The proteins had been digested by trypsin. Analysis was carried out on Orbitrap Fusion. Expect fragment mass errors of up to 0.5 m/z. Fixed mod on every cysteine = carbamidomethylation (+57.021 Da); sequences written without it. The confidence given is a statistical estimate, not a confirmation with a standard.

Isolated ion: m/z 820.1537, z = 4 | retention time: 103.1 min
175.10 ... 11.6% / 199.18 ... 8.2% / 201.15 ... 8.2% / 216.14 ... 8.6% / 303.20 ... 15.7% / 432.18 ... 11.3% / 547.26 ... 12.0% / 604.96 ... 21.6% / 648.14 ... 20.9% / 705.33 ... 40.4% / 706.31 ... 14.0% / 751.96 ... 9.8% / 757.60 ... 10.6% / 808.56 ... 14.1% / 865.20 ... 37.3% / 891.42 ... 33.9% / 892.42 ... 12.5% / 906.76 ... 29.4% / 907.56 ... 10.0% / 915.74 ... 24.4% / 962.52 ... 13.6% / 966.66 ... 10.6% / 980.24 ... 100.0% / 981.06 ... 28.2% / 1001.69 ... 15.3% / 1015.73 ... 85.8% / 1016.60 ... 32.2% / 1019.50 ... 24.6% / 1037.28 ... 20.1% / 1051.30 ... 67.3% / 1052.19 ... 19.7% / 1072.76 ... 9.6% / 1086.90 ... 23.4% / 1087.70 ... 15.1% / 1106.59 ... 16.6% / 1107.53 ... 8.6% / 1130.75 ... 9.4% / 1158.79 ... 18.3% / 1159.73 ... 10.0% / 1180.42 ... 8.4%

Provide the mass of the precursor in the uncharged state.
3276.586 Da, calculated as (m/z − 1.00728) × 4.

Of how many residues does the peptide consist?
It has 30 residues.

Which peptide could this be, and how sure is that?
LLYDRAEEQIRDLITEAAASGAADGTDEQR (very strong)

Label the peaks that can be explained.
175.10 y1+; 199.18 a2+; 303.20 y2+; 432.18 y3+; 547.26 y4+; 705.33 y6+; 706.31 y6+ isotope; 751.96 b12++; 808.56 b13++; 865.20 b14++; 891.42 y8+; 892.42 y8+ isotope; 906.76 b15-H2O++; 915.74 b15++; 962.52 y9+ or a8+; 980.24 b16++; 1015.73 b17++; 1019.50 y10+; 1051.30 b18++; 1086.90 b19++; 1106.59 y11+; 1107.53 y11+ isotope; 1158.79 b21++

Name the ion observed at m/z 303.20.
It is y2+ at m/z 303.20: the last 2 residues (QR), charge 1+.

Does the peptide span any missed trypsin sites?
2, located after R5 and R11.

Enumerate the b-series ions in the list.
b12, b13, b14, b15, b16, b17, b18, b19 and b21.

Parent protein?
PgPepO oligopeptidase Metallo peptidase MEROPS family M13 (MSMEI_0227, I7FCS2), residues 59 to 88.